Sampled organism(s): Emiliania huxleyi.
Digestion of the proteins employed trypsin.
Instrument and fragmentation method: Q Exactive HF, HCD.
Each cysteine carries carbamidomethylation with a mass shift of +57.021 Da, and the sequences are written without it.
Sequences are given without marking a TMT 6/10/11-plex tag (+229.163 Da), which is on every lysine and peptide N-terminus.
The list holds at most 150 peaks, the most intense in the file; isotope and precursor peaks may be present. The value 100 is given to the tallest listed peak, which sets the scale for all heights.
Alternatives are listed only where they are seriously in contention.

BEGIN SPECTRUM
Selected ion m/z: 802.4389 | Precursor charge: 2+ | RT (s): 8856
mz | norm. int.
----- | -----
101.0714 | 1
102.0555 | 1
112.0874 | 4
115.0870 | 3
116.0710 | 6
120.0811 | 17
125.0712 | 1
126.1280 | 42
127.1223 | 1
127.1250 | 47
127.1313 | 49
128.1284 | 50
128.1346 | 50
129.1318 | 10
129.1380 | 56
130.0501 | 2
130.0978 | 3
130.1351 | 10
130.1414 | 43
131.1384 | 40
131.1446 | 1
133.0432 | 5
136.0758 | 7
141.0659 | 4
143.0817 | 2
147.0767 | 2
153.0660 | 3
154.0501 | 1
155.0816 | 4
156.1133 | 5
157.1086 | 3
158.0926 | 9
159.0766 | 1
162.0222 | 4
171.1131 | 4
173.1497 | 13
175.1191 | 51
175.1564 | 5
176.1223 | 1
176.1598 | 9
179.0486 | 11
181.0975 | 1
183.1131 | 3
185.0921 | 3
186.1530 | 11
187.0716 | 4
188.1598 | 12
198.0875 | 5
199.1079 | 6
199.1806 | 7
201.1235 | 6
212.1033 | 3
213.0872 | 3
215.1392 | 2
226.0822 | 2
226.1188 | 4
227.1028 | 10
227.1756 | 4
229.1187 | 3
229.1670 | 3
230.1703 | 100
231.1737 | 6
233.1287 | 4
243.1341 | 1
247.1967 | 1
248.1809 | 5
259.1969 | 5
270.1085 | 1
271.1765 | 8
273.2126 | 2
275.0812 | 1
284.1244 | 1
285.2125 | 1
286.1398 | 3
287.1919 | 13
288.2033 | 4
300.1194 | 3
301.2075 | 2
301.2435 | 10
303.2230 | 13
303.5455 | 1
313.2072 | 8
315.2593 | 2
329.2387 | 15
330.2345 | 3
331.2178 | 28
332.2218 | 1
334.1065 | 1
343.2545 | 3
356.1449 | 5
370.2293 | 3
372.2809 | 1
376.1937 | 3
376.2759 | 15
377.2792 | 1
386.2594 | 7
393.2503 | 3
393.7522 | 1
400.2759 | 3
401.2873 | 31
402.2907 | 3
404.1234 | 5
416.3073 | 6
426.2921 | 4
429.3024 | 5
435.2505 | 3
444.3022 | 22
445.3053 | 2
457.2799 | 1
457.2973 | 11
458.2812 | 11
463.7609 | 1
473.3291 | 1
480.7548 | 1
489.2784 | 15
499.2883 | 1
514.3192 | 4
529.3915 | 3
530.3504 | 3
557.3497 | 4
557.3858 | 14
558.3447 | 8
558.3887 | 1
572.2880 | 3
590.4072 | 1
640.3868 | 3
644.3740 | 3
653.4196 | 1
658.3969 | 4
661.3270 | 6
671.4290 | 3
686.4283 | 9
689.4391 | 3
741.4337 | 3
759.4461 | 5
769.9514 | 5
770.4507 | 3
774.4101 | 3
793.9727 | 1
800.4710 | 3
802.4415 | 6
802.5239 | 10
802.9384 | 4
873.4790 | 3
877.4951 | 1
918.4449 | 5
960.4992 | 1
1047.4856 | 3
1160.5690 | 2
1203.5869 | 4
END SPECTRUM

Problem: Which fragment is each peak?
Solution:
- y1, 175.1191
- y2, 288.2033
- y3, 401.2873
- y6, 644.3740
- y8, 918.4449
- y9, 1047.4856
- y10, 1160.5690
- b1, 331.2178
- b2, 444.3022
- b3, 557.3858
- b4, 686.4283
- b5, 800.4710
- b6, 960.4992
- b9, 1203.5869
- y1-H2O, 157.1086
- y1-NH3, 158.0926
- y2-NH3, 271.1765
- y4-NH3, 499.2883
- b2-H2O, 426.2921
- a1, 303.2230
- a2, 416.3073
- a3, 529.3915
- parent++, 802.4415
- internal-ENC, 404.1234
- Imm-E, 102.0555
- Imm-R-NH3, 112.0874
- Imm-C(cam), 133.0432
- cleaved tag, 230.1703
- reporter, 126.1280
- reporter, 127.1223
- reporter, 127.1250
- reporter, 127.1313
- reporter, 128.1284
- reporter, 128.1346
- reporter, 129.1318
- reporter, 129.1380
- reporter, 130.1351
- reporter, 130.1414
- reporter, 131.1384
- reporter, 131.1446
- y1 13C, 176.1223
- cleaved tag 13C, 231.1737
- b1 13C, 332.2218
- y3 13C, 402.2907
- b2 13C, 445.3053
- b3 13C, 558.3887
- parent++ 13C, 802.9384

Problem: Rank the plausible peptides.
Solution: TLLENCGADIIR, 99%
Likely interfering peptide: VEVTTPEESM(ox)GEVIGDINSR, 3+, precursor 803.07. Ions: y3 376.1937, b2 458.2812, y4 489.2784, b3 557.3497, b4 658.3969, y6 661.3270, b5 759.4461, y7 774.4101, y8 873.4790